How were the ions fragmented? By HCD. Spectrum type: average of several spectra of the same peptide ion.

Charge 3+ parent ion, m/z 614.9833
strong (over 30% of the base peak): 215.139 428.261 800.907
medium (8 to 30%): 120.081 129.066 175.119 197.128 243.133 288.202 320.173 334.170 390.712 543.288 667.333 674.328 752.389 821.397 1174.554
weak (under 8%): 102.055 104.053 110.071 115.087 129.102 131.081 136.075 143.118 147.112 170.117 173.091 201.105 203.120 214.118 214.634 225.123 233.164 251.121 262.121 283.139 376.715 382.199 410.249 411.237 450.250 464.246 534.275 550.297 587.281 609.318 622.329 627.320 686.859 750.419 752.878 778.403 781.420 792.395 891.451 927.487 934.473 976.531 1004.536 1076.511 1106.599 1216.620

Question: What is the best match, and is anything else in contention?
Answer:
- EIPMRPGQLFMDPK[Formyl]R, confident

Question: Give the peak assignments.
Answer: 175.119 -> y1+, 428.261 -> y3+, 214.634 -> y3++, 543.288 -> y4+, 674.328 -> y5+, 821.397 -> y6+, 934.473 -> y7+, 1216.620 -> y10+, 686.859 -> y11++, 800.907 -> y13++, 534.275 -> y13+++, 243.133 -> b2+, 410.249 -> y3-H2O+, 411.237 -> y3-NH3+, 792.395 -> y13-NH3++, 225.123 -> b2-H2O+, 382.199 -> b7-H2O++, 891.451 -> b8-H2O+, 1004.536 -> b9-H2O+, 102.055 -> a1+, 215.139 -> a2+, 283.139 -> int(PGQ), 667.333 -> int(PMRPGQ), 104.053 -> M immonium, 120.081 -> F immonium